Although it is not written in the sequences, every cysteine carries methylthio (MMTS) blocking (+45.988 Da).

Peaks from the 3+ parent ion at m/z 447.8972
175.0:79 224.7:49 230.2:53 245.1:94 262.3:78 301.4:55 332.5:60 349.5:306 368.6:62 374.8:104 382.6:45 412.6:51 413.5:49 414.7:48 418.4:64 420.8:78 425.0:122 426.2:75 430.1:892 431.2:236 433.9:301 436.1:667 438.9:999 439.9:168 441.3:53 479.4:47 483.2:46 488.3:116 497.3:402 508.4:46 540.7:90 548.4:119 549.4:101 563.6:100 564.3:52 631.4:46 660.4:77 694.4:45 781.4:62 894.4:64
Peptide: SRESFSSLVSSR
Reliability: 99%
Not ruled out: none
Mods: none
Molecular formula: C55H92N18O21
Monoisotopic mass: 1340.6684 Da
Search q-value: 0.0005
Protein match: RNA-binding protein lark (BEMITA_LOCUS11338, A0A9P0F5J6)
Protein positions: 293-304
Marked peaks:
175.0 79 ?
224.7 49 y4++
230.2 53 ?
245.1 94 y2-NH3
262.3 78 y2
301.4 55 ?
332.5 60 ?
349.5 306 y3
368.6 62 ?
374.8 104 ?
382.6 45 ?
412.6 51 ?
413.5 49 ?
414.7 48 ?
418.4 64 ?
420.8 78 ?
425.0 122 ?
426.2 75 ?
430.1 892 ?
431.2 236 ?
433.9 301 ?
436.1 667 ?
438.9 999 b8-H2O++
439.9 168 ?
441.3 53 ?
479.4 47 ?
483.2 46 ?
488.3 116 b9-H2O++
497.3 402 b9++
508.4 46 ?
540.7 90 b10++ or y10-H2O++
548.4 119 ?
549.4 101 ?
563.6 100 ?
564.3 52 ?
631.4 46 y6-NH3
660.4 77 ?
694.4 45 b6
781.4 62 b7
894.4 64 b8

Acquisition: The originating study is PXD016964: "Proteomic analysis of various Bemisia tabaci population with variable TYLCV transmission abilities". The sample derives from Bemisia tabaci. Sample details: material: whole adult insects; medium: cotton seedlings. Digestion enzyme: trypsin. Data acquired on LTQ Orbitrap Velos. Low-resolution MS/MS; allow 0.5 m/z on fragment masses.